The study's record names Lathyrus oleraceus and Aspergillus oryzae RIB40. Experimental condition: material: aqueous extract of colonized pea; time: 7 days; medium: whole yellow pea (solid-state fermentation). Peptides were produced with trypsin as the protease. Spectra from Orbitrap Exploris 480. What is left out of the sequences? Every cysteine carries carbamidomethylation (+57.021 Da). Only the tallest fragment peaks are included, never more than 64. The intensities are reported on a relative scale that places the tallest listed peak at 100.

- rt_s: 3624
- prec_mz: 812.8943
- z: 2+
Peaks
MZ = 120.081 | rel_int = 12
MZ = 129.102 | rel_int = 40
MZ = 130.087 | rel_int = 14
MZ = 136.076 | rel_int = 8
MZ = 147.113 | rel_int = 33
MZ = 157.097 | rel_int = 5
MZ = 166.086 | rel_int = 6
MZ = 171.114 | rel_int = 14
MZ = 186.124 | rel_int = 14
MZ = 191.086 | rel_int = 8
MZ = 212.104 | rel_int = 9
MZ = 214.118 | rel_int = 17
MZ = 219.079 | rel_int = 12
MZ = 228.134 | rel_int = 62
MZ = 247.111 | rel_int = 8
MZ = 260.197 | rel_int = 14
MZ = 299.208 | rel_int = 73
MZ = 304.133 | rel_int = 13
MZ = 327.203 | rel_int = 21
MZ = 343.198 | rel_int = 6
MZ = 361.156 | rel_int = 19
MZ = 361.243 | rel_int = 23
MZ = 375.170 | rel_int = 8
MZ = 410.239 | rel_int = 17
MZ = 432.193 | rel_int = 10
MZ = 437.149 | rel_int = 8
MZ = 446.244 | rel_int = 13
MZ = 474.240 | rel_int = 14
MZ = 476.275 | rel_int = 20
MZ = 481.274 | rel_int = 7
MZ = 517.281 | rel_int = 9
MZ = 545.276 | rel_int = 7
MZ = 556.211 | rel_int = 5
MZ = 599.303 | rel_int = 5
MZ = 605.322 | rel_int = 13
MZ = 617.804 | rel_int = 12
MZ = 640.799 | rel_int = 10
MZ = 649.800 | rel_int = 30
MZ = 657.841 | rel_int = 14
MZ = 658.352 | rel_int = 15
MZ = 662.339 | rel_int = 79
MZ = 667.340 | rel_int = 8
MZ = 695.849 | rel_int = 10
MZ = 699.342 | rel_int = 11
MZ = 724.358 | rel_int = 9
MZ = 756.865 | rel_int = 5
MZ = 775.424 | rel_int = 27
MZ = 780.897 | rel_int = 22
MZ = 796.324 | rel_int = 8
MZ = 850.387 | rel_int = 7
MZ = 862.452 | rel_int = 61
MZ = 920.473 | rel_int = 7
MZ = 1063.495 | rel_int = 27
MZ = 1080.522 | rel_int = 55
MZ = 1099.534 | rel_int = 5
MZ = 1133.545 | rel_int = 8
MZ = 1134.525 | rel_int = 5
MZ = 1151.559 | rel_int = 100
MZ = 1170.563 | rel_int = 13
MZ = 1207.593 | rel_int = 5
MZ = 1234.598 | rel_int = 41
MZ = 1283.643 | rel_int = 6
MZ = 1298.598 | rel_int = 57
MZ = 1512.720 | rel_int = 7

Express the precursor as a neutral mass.
M = (m/z − 1.00728) × 2 = 1623.774 Da.

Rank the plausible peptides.
LGGVM[Oxidation]AW[Dioxidation]SLGEDTLK
Assignment confidence: 90%

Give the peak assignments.
129.102 y1-H2O; 130.087 y1-NH3; 147.113 y1; 157.097 internal GV; 171.114 b2; 191.086 internal M[Oxidation]A-CO; 214.118 internal GGV; 219.079 internal M[Oxidation]A; 228.134 b3; 247.111 internal VM[Oxidation]; 260.197 y2; 299.208 a4; 304.133 internal GVM[Oxidation]; 327.203 b4; 361.156 internal GGVM[Oxidation]; 361.243 y3; 375.170 internal GVM[Oxidation]A; 410.239 b5-CH4SO; 437.149 internal M[Oxidation]AW[Dioxidation]; 446.244 a5; 474.240 b5; 476.275 y4; 481.274 b6-CH4SO; 517.281 a6; 545.276 b6; 605.322 y5; 617.804 y11-CH4SO++; 640.799 y11-H2O++; 649.800 y11++; 662.339 y6; 667.340 y12-CH4SO++; 699.342 y12++; 775.424 y7; 780.897 precursor-CH4SO++; 850.387 b8; 862.452 y8; 1063.495 y9-NH3; 1080.522 y9; 1133.545 y10-H2O; 1134.525 y10-NH3; 1151.559 y10; 1234.598 y11-CH4SO; 1298.598 y11

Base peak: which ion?
The ion y10 accounts for m/z 1151.559: the last 10 residues (AWSLGEDTLK), charge 1+.